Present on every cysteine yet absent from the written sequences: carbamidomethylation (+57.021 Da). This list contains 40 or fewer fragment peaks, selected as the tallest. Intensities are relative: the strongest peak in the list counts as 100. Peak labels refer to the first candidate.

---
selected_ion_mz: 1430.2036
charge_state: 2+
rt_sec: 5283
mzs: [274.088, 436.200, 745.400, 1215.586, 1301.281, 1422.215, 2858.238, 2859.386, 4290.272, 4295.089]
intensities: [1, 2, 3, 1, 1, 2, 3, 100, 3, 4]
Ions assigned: 2859.386 (prec); 745.400 (y6); 436.200 (y3); 1215.586 (y22²⁺)
Potential peptides:
#1 AVCVGGTQLNSNFFVSGQTFPLVTCR | tentative, 60%

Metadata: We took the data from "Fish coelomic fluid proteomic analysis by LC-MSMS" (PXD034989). Whole fluids stacked on NuPAGE gel and in-gel trypsin digested; HPLC fractions digested in solution. nanoLC on Aurora C18 column with 120 min (fluids) or 40 min (fractions) gradient, timsTOF Pro PASEF DDA. enzyme=trypsin. Recorded on timsTOF Pro.